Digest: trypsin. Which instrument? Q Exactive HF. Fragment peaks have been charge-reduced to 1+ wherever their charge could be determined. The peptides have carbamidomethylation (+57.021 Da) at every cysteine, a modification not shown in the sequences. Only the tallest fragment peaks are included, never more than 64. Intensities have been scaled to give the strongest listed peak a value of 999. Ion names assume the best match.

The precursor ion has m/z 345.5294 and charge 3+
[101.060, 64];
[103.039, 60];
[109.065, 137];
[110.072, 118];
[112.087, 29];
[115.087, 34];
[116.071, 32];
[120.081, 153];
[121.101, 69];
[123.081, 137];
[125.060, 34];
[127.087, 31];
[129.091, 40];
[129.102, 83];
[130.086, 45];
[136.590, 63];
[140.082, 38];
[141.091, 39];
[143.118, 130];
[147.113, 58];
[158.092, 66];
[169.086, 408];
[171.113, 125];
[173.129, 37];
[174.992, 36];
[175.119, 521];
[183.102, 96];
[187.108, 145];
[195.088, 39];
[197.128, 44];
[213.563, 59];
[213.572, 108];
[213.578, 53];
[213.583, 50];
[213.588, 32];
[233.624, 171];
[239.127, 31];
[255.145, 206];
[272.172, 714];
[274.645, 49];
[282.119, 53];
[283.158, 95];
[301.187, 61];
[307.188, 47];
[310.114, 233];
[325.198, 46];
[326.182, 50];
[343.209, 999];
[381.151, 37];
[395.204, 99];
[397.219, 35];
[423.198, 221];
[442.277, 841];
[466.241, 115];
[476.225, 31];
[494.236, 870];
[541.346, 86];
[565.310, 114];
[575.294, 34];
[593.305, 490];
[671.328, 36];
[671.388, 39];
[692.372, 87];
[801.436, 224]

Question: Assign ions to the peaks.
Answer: y3 (343.209), b5 (494.236), y4 (442.277), y2 (272.172), y1 (175.119), b6 (593.305), b3 (310.114), b4 (423.198), y2-NH3 (255.145), internal AV-CO (143.118), internal AV (171.113), imm. H (110.072), a5 (466.241), a6 (565.310), a4 (395.204), b7 (692.372), y5 (541.346), y1-NH3 (158.092), y2 2+ (136.590), a3 (282.119), y3-NH3 (326.182), y9 3+ (307.188), y3-H2O (325.198), internal GH (195.088), b6-H2O (575.294), b5-H2O (476.225), imm. R-NH3 (112.087)

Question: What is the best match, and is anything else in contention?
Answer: N(+0.98)GHLAVVAPR 0.98